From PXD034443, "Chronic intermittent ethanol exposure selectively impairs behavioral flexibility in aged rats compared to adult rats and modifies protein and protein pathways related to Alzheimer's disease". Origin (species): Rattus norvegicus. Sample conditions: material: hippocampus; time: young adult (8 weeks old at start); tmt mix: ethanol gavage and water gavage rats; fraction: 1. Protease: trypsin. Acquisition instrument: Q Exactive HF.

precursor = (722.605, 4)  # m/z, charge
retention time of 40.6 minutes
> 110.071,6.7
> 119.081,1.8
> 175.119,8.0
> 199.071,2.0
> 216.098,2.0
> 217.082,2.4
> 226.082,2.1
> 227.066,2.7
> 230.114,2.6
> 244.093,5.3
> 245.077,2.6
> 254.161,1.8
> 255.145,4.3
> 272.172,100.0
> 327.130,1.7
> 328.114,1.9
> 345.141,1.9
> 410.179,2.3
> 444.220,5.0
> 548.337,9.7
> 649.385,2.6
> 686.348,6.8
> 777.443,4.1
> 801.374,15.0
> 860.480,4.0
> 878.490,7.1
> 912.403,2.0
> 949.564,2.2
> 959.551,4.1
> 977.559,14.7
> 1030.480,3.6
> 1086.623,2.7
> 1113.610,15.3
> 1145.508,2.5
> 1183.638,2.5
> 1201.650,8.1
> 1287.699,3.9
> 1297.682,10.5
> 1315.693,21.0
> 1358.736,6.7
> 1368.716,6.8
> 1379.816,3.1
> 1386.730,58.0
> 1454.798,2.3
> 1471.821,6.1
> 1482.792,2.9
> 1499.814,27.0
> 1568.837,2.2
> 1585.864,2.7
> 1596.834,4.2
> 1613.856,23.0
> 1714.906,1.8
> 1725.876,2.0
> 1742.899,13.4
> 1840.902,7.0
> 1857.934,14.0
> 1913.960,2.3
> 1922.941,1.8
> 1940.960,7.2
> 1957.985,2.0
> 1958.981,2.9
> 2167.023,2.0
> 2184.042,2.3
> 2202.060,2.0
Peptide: K[TMTpro]DTQTVHSNALNEDTQDELGDPR
Reliability: 0.98
Could also be: none found
PTMs: a TMTpro tag on K1
Monoisotopic mass: 2886.3916 Da
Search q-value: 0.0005
Protein match: Alpha-2-macroglobulin receptor-associated protein (Lrpap1, Q99068)
Position in protein: 131-153
Species: Rattus norvegicus
Annotation: 272.17 y2 | 1386.73 b10 | 1499.81 b11 | 1613.86 b12 | 1315.69 b9 | 801.37 y7 | 977.56 b6 | 1857.93 b14 | 1742.90 b13 | 1297.68 b9-H2O | 548.34 b2 | 1201.65 b8 | 175.12 y1 | 1940.96 b15-H2O | 878.49 b5 | 1840.90 b14-NH3 | 1368.72 b10-H2O | 686.35 y6 | 1358.74 a10 | 110.07 immonium H | 1471.82 a11 | 244.09 internal NE | 444.22 y4 | 255.15 y2-NH3 | 1596.83 b12-NH3 | 777.44 b4 | 959.55 b6-H2O | 860.48 b5-H2O | 1287.70 a9 | 1030.48 y9 | 1958.98 b15 | 1482.79 b11-NH3 | 227.07 internal ED-H2O | 1585.86 a12 | 649.39 b3 | 230.11 internal TQ | 245.08 internal ED | 1183.64 b8-H2O | 1145.51 y10 | 217.08 internal DT | 2184.04 b17-H2O | 410.18 internal HSNA | 949.56 a6 | 226.08 internal NE-H2O | 2202.06 b17 | 199.07 internal DT-H2O | 216.10 internal NE-CO | 912.40 y8-NH3 | 1725.88 b13-NH3 | 345.14 internal DTQ | 254.16 y2-H2O | 1714.91 a13 | 327.13 internal DTQ-H2O